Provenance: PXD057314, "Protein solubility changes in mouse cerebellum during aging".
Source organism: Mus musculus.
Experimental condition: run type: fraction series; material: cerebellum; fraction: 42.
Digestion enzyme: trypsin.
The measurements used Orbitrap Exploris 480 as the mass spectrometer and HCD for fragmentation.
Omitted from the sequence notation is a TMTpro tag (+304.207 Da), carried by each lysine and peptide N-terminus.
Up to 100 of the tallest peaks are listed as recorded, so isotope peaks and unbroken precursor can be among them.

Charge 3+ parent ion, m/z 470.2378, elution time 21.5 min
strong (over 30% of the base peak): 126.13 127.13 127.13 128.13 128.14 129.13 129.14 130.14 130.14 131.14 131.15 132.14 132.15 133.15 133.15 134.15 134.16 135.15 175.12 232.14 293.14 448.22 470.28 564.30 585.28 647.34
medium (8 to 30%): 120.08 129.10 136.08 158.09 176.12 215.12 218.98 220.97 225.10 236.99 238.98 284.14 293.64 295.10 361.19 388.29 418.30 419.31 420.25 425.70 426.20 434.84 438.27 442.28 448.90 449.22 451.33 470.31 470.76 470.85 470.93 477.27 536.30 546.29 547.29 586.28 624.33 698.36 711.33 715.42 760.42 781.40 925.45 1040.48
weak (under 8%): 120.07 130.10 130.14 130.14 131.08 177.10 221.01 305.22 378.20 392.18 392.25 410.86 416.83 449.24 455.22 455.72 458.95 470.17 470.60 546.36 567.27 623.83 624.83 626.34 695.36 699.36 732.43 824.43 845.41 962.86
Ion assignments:
- 175.12: y1 +R
- 232.14: y2 +G
- 361.19: y3 +E
- 448.22: y4 +S
- 585.28: y5 +H
- 293.14: y5^2+
- 698.36: y6 +L
- 845.41: y7 +M[Oxidation]
- 420.25: b1 +D
- 477.27: b2 +G
- 564.30: b3 +S
- 711.33: b4 +M[Oxidation]
- 824.43: b5 +L
- 158.09: y1-NH3
- 215.12: y2-NH3
- 567.27: y5-H2O
- 284.14: y5-H2O^2+
- 781.40: y7-CH4SO
- 925.45: y9-CH4SO
- 546.29: b3-H2O
- 647.34: b4-CH4SO
- 760.42: b5-CH4SO
- 392.25: a1
- 536.30: a3
- 448.90: parent-CH4SO^3+
- 225.10: int. HS
- 305.22: whole tag
- 126.13: reporter
- 127.13: reporter
- 127.13: reporter
- 128.13: reporter
- 128.14: reporter
- 129.13: reporter
- 129.14: reporter
- 130.14: reporter
- 130.14: reporter
- 130.14: reporter
- 130.14: reporter
- 131.14: reporter
- 131.15: reporter
- 132.14: reporter
- 132.15: reporter
- 133.15: reporter
- 133.15: reporter
- 134.15: reporter
- 134.16: reporter
- 135.15: reporter
- 176.12: y1 iso1
- 293.64: y5^2+ iso1
- 449.22: y4 iso1
- 449.24: parent-CH4SO^3+ iso1
- 547.29: b3-H2O iso1
- 586.28: y5 iso1
- 699.36: y6 iso1
Peptide: DGSM[Oxidation]LHSEGR - 99%
PTMs: oxidation on M4 | Precursor mass error: +12.7 ppm | Matched intensity: 79% | Bonds covered: 9 of 9 | Protein: Striated muscle-specific serine/threonine-protein kinase (Speg, Q62407) | Organism: Mus musculus